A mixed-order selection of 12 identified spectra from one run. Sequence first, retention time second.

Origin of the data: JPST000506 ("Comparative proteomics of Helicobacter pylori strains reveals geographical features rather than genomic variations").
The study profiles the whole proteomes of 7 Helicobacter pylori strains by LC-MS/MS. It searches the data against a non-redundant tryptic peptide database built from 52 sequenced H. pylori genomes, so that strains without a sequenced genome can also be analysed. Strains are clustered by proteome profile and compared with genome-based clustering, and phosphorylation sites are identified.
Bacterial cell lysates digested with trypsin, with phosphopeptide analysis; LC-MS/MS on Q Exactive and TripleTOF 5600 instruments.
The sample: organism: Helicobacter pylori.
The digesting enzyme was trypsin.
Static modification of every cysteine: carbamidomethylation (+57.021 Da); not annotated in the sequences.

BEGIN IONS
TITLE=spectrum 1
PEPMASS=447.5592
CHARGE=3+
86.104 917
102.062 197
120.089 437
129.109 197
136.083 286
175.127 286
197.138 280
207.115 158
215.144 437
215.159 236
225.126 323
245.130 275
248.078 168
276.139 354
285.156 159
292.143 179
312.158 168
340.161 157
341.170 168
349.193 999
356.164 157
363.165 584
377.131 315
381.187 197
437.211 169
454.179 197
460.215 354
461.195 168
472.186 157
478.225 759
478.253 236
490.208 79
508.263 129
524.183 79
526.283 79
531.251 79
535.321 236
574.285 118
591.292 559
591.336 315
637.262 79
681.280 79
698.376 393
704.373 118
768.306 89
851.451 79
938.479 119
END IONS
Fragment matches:
349.193 y3 +SSR
478.225 y4 +E
591.292 y5 +L
704.373 y6 +I
851.451 y7 +F
938.479 y8 +S
490.208 b4
637.262 b5 +F
245.130 y2-NH3
460.215 y4-H2O
461.195 y4-NH3
574.285 y5-NH3
225.126 b2-H2O
472.186 b4-H2O
215.144 a2
129.109 immonium R
Proposed peptides:
1. EICSFILESSR, probability 0.99
RT (min): 78.0

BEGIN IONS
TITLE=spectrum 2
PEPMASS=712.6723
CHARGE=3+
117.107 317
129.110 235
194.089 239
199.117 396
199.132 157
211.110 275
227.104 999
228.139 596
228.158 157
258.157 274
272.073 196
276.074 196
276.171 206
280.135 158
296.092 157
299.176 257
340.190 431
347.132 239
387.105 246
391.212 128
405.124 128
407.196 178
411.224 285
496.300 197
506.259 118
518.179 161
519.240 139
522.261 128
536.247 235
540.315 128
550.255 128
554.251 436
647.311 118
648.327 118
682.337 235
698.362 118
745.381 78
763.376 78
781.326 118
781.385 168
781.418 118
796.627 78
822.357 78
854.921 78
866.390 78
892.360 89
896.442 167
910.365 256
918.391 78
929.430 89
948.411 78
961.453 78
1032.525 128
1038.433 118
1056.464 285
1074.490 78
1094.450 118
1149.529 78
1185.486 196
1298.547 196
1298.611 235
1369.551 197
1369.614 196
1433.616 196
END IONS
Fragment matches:
554.251 y4
682.337 y5 +K
781.418 y6 +V
391.212 y6++
896.442 y7 +D
1056.464 y8 +C
1185.486 y9 +E
1298.611 y10 +L
1369.614 y11 +A
854.921 y14++ +PEI
228.139 b2 +VQ
299.176 b3 +A
258.157 y2-H2O
536.247 y4-H2O
1038.433 y8-H2O
211.110 b2-NH3
340.190 int(PEI)
407.196 int(KYD)
411.224 int(PEIA)
506.259 int(DVKY)
Proposed peptides:
1. VQAEPEIALECDVKYDEK, probability 0.99
RT (min): 49.3

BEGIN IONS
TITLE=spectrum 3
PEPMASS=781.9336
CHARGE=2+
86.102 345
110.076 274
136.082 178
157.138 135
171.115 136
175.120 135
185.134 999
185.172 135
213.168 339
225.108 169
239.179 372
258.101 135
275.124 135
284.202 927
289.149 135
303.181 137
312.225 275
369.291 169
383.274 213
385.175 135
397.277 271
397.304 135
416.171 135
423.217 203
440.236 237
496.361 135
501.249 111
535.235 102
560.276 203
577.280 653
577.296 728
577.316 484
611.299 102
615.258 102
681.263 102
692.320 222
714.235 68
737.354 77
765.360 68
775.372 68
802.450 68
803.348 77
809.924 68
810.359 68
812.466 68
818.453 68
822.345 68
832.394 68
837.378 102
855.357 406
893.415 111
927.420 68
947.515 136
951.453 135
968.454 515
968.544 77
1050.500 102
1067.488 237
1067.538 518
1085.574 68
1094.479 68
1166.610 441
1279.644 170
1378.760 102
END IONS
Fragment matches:
175.120 y1 +R
303.181 y2 +Q
440.236 y3 +H
577.296 y4 +H
692.320 y5 +D
855.357 y6 +Y
968.454 y7 +I
1067.538 y8 +V
1166.610 y9 +V
1279.644 y10 +L
1378.760 y11 +V
185.134 b2 +IA
284.202 b3 +V
397.277 b4 +L
496.361 b5 +V
423.217 y3-NH3
560.276 y4-NH3
837.378 y6-H2O
951.453 y7-NH3
1050.500 y8-NH3
968.544 b9-H2O
157.138 a2
369.291 a4
171.115 int(AV)
275.124 int(HH)
312.225 int(VLV)
Proposed peptides:
1. IAVLVVIYDHHQR, probability 0.99
RT (min): 52.9

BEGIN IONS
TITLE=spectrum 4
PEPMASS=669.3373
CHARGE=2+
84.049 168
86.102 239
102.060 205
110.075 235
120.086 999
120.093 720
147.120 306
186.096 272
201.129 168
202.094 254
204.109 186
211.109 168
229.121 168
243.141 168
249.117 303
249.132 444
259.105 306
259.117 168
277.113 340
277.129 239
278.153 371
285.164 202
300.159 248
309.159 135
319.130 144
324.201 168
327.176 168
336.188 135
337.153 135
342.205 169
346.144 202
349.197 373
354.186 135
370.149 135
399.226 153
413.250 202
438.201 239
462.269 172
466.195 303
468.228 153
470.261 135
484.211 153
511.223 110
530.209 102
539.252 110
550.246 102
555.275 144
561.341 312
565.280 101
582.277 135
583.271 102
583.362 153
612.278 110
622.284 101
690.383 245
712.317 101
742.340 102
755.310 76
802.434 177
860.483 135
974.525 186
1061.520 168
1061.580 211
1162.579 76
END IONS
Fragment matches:
278.153 y2 +MK
349.197 y3 +A
462.269 y4 +I
561.341 y5 +V
690.383 y6 +E
860.483 y8 +GL
974.525 y9 +N
1061.580 y10 +S
277.113 b2 +FE
259.105 b2-H2O
346.144 b3-H2O
249.117 a2
300.159 int(GLE)
342.205 int(LEV)
399.226 int(GLEV)
Proposed peptides:
1. FESNGLEVIAMK, probability 0.99
RT (min): 71.6

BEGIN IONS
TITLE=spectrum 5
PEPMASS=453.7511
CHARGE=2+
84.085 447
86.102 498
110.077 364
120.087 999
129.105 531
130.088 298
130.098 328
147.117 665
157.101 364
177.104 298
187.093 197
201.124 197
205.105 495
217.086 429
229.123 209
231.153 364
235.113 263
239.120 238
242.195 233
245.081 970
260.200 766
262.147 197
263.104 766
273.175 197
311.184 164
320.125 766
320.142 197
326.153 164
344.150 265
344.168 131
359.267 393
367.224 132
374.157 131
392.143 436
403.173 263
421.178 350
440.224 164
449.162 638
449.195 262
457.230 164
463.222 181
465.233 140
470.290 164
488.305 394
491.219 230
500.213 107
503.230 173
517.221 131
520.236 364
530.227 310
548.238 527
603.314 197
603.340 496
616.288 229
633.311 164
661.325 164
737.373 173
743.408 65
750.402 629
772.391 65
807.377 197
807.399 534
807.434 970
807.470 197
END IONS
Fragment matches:
147.117 y1 +K
260.200 y2 +L
359.267 y3 +V
488.305 y4 +E
603.340 y5 +D
750.402 y6 +F
807.434 y7 +G
157.101 b2 +VG
548.238 b5 +FDE
130.088 y1-NH3
470.290 y4-H2O
530.227 b5-H2O
129.105 a2
320.125 int(GFD)
344.150 int(DEV)
392.143 int(FDE)
457.230 int(DEVL)
491.219 int(FDEV)
Proposed peptides:
1. VGFDEVLK, probability 0.99
RT (min): 29.3

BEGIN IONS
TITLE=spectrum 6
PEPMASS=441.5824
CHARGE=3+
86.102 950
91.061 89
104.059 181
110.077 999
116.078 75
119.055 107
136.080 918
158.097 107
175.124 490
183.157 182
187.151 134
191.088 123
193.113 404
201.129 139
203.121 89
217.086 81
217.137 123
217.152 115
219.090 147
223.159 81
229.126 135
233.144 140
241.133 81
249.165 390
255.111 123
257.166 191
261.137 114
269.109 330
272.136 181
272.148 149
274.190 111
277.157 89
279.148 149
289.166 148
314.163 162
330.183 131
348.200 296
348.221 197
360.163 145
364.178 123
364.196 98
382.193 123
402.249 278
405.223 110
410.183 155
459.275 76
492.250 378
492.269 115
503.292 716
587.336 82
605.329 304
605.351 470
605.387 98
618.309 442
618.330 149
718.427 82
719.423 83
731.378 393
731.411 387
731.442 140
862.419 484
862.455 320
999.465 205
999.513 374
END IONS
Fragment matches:
175.124 y1 +R
289.166 y2 +N
402.249 y3 +I
503.292 y4 +T
618.330 y5 +D
731.411 y6 +I
862.455 y7 +M
999.513 y8 +H
605.329 y10++ +PI
272.136 y2-NH3
193.113 y3-NH3++
360.163 int(MID)
382.193 int(IHM)
Proposed peptides:
1. IPIHMIDTINR, probability 0.99
RT (min): 27.5

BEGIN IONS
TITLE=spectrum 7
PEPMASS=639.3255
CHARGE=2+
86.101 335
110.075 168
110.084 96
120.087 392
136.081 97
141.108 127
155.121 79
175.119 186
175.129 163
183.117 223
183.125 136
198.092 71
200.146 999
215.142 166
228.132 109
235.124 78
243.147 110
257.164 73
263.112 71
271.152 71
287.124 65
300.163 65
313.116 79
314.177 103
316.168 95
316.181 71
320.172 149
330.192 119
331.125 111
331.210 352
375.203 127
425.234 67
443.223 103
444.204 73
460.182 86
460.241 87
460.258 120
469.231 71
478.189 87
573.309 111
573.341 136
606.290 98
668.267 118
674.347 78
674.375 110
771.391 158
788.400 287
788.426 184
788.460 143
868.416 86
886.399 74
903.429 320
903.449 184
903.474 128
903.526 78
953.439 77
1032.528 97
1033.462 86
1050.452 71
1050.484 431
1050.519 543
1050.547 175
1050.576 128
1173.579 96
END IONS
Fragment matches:
175.119 y1 +R
331.210 y3 +GV
460.258 y4 +E
573.341 y5 +I
674.375 y6 +T
788.426 y7 +N
903.449 y8 +D
1050.519 y9 +F
228.132 b2 +NL
375.203 b3 +F
257.164 y2-NH3
314.177 y3-NH3
443.223 y4-NH3
771.391 y7-NH3
1032.528 y9-H2O
573.309 y10-H2O++
200.146 a2
313.116 int(DNT-H2O)
331.125 int(DNT)
444.204 int(DNTI)
478.189 int(FDNT)
Proposed peptides:
1. NLFDNTIEGVR, probability 0.99
RT (min): 85.8

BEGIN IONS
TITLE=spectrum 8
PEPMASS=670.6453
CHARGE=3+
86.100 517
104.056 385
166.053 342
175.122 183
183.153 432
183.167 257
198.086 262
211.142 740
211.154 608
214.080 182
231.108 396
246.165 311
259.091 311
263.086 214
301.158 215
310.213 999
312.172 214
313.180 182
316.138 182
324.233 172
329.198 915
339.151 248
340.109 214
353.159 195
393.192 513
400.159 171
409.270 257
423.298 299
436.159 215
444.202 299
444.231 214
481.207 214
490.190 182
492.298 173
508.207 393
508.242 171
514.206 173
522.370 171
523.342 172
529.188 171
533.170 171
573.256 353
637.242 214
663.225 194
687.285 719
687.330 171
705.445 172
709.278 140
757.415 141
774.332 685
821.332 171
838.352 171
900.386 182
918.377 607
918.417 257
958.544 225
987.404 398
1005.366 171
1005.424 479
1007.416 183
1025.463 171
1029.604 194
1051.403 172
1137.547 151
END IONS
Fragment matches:
175.122 y1 +R
246.165 y2 +A
393.192 y3 +M(+15.99)
508.207 y4 +D
637.242 y5 +E
838.352 y7 +SN
900.386 y17++
211.142 b2 +IP
324.233 b3 +I
423.298 b4 +V
522.370 b5 +V
329.198 y3-CH4SO
490.190 y4-H2O
573.256 y5-CH4SO
774.332 y7-CH4SO
821.332 y7-NH3
1005.424 y10-CH4SO
1051.403 y10-H2O
705.445 b7-H2O
183.153 a2
310.213 int(PIV)
104.056 immonium M
Proposed peptides:
1. IPIVVNSSMSGSSNEDM(+15.99)AR, probability 0.99
RT (min): 3.3

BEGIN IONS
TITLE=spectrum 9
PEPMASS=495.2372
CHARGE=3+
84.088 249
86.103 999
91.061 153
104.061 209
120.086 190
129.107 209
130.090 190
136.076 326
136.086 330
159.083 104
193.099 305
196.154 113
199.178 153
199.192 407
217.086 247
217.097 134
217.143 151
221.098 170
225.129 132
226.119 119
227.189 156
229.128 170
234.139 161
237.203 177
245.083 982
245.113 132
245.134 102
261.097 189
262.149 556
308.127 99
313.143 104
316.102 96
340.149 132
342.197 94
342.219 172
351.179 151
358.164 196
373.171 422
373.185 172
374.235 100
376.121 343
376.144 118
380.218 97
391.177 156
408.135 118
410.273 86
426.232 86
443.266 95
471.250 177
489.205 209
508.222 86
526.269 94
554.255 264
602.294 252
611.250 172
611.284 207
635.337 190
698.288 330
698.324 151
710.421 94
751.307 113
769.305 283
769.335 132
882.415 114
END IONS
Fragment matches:
262.149 y2 +DK
391.177 y3 +E
554.255 y4 +Y
611.284 y5 +G
698.288 y6 +S
769.335 y7 +A
882.415 y8 +I
342.197 b3 +LID
471.250 b4 +E
602.294 b5 +M
130.090 y1-NH3
245.113 y2-NH3
373.171 y3-H2O
751.307 y7-H2O
199.178 a2
308.127 int(SGY)
340.149 int(IDE-H2O)
358.164 int(IDE)
376.121 int(DEM)
408.135 int(YED)
489.205 int(IDEM)
136.076 immonium Y
Proposed peptides:
1. LIDEMIASGYEDK, probability 0.99
RT (min): 61.9

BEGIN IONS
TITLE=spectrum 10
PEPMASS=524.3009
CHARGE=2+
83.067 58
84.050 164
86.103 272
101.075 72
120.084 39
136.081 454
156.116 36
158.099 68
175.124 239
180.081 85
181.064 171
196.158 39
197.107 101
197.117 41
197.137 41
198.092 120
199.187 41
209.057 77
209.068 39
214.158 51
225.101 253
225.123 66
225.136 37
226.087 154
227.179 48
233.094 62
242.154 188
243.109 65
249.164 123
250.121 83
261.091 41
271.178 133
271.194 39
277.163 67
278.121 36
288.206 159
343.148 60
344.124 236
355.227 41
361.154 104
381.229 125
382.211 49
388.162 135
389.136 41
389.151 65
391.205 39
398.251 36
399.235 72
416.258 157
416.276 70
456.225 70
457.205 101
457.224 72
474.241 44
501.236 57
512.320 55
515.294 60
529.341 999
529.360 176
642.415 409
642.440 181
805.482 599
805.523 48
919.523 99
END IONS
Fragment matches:
175.124 y1 +R
288.206 y2 +I
416.258 y3 +Q
529.341 y4 +L
642.440 y5 +I
805.482 y6 +Y
919.523 y7 +N
243.109 b2 +QN
271.178 y2-NH3
398.251 y3-H2O
399.235 y3-NH3
512.320 y4-NH3
225.101 b2-H2O
226.087 b2-NH3
388.162 b3-H2O
389.151 b3-NH3
501.236 b4-H2O
515.294 precursor-H2O++
214.158 int(LQ-CO)
227.179 int(IL)
242.154 int(LQ)
355.227 int(ILQ)
Proposed peptides:
1. QNYILQIR, probability 0.99
RT (min): 33.9

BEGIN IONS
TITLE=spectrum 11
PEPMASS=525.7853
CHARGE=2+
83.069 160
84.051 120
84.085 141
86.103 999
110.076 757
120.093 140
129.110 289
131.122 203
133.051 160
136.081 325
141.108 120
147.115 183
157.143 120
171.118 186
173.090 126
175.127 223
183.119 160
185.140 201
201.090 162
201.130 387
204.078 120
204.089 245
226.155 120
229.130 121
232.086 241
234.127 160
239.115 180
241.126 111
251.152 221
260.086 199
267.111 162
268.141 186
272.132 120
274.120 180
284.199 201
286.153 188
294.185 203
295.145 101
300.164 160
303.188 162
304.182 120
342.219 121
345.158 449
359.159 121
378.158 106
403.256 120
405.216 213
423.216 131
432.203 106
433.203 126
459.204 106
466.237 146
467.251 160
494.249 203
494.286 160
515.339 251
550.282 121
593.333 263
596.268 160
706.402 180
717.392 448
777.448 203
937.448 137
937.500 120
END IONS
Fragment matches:
147.115 y1 +K
294.185 y2 +F
423.216 y3 +E
494.249 y4 +A
593.333 y5 +V
706.402 y6 +I
777.448 y7 +A
937.500 y8 +C
274.120 b2 +IC
345.158 b3 +A
405.216 y3-H2O
239.115 y4-NH3++
Proposed peptides:
1. ICAIVAEFK, probability 0.99
RT (min): 46.2

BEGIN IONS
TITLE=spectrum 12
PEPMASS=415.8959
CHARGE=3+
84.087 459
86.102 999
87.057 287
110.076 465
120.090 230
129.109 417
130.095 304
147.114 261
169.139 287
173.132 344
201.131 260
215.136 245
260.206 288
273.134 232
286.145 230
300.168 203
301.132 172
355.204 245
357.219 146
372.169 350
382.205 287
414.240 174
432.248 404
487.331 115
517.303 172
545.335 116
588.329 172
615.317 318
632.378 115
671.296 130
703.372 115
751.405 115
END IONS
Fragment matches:
147.114 y1 +K
260.206 y2 +I
432.248 y4 +GD
545.335 y5 +L
632.378 y6 +S
703.372 y7 +A
357.219 y3-H2O
414.240 y4-H2O
615.317 y6-NH3
286.145 int(LGD)
Proposed peptides:
1. EAAISAASLGDIK, probability 0.99
RT (min): 33.6